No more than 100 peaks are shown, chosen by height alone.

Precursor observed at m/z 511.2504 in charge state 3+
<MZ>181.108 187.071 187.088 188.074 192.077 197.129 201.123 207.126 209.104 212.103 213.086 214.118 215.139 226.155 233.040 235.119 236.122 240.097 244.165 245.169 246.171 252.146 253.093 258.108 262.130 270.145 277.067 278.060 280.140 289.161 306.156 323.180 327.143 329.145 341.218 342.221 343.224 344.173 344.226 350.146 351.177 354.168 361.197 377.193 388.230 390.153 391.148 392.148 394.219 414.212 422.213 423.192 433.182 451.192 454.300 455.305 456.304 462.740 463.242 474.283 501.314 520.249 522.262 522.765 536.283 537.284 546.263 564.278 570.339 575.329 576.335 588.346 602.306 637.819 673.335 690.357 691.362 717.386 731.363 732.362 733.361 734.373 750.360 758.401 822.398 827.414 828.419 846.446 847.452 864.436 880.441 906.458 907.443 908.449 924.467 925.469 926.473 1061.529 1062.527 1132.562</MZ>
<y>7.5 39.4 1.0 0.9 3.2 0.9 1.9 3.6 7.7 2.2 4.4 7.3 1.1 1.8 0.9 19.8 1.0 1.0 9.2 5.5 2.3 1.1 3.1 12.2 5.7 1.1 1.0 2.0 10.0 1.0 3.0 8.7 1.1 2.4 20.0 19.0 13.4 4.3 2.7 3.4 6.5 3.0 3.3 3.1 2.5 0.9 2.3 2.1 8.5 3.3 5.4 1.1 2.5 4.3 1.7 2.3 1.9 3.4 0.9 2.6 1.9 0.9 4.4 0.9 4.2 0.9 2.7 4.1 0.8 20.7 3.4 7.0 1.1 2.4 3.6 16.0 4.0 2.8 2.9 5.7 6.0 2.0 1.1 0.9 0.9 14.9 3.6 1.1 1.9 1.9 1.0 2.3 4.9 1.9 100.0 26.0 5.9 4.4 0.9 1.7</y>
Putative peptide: DAAAAAHPHDTIWR - near certain
PTMs: none | Molecular formula: C67H98N22O20 | Calculated mass: 1530.7328 Da | Precursor mass error: -2.2 ppm | Matched intensity: 66% | From protein: MIF4G domain-containing protein (LMXM_36_6060, E9AU41) | Position in protein: 294-307 | Order not shown by the fragments: D1-A2, W13-R14
Fragment matches: 181.108 = int(AH-CO), 187.071 = b2, 188.074 = b2 iso1, 197.129 = int(TI-H2O), 209.104 = int(AH), 214.118 = int(AAA), 215.139 = int(TI), 235.119 = int(HP), 236.122 = int(HP) iso1, 240.097 = b3-H2O, 253.093 = int(HD), 258.108 = b3, 280.140 = int(AAH), 306.156 = int(AHP), 329.145 = b4, 344.173 = y2-NH3, 350.146 = int(PHD), 351.177 = int(AAAH), 361.197 = y2, 377.193 = int(AAHP), 414.212 = y6²⁺, 451.192 = int(PHDT), 462.740 = y7²⁺, 463.242 = y7²⁺ iso1, 474.283 = y3, 522.262 = y8-H2O²⁺, 522.765 = y8-H2O²⁺ iso1, 564.278 = int(PHDTI), 575.329 = y4, 576.335 = y4 iso1, 602.306 = y10²⁺, 637.819 = y11²⁺, 673.335 = y12²⁺, 690.357 = y5, 691.362 = y5 iso1, 750.360 = int(PHDTIW), 827.414 = y6, 828.419 = y6 iso1, 906.458 = y7-H2O, 907.443 = y7-NH3, 908.449 = y7-NH3 iso1, 924.467 = y7, 925.469 = y7 iso1, 926.473 = y7 iso2, 1061.529 = y8, 1062.527 = y8 iso1, 1132.562 = y9

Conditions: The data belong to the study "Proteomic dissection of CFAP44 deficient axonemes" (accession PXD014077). Taxon: Leishmania mexicana MHOM/GT/2001/U1103. Sample conditions: strain: MHOM/GT/2001/U1103 Cas9 T7; material: flagellar skeletons (axonemes) of promastigotes; genotype: parental (Cas9 T7); extract: detergent- and salt-insoluble flagellar skeleton fraction. Proteolysis: trypsin. Note that the data were acquired on Q Exactive with HCD fragmentation.